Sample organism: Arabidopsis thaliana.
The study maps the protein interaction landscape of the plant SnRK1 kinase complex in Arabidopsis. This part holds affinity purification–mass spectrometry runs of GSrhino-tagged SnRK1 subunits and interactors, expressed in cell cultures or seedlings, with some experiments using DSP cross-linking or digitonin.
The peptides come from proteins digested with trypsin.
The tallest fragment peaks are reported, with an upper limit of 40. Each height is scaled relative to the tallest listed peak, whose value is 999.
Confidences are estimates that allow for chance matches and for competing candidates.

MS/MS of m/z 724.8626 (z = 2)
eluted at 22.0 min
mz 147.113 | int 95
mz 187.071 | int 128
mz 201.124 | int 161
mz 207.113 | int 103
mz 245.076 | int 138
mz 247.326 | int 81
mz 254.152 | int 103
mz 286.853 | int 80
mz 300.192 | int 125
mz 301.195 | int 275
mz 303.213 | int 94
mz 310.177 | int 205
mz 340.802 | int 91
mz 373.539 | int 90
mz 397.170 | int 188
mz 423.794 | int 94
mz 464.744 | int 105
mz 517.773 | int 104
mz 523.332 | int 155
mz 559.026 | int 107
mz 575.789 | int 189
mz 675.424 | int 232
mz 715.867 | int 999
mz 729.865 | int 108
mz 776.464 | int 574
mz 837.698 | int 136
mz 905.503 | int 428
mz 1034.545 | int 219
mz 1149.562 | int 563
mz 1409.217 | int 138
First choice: EGIDEETSTALRK - 0.99
Elemental formula: C59H101N17O25
Share of listed intensity explained: 58%
Peaks accounted for: 147.113 is y1 | 187.071 is b2 | 245.076 is int DE | 303.213 is y2 | 397.170 is b4-H2O | 517.773 is y9++ | 715.867 is prec-H2O++ | 776.464 is y7 | 905.503 is y8 | 1034.545 is y9 | 1149.562 is y10